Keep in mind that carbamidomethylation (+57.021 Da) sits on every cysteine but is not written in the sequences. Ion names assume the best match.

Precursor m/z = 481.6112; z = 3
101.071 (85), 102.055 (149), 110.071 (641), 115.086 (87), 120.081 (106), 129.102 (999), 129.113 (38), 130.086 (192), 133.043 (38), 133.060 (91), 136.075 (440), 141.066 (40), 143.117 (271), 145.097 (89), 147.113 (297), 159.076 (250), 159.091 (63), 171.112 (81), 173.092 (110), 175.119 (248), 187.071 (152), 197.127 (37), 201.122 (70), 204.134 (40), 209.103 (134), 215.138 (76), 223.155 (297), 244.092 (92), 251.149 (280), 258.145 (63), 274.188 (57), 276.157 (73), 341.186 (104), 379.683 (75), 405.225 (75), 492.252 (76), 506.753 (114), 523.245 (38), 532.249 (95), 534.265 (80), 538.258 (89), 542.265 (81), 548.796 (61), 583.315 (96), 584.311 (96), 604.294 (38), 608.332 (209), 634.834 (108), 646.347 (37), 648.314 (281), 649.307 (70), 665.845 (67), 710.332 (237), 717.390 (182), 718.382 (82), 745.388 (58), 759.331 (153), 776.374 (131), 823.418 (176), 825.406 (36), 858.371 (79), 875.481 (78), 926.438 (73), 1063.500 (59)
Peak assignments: 147.113 (y1 +K) | 875.481 (y9) | 608.332 (y12²⁺ +PDK) | 129.102 (y1-H2O) | 130.086 (y1-NH3)
Top hit: VKPDKSGVITDGVK
Est. probability: 60%
Other candidates: none of these, 40%
Measured neutral mass: 1441.812 Da

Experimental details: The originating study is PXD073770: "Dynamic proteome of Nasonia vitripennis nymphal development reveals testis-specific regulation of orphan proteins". The sample derives from Nasonia vitripennis. Digestion: trypsin. Instrument: Q Exactive HF.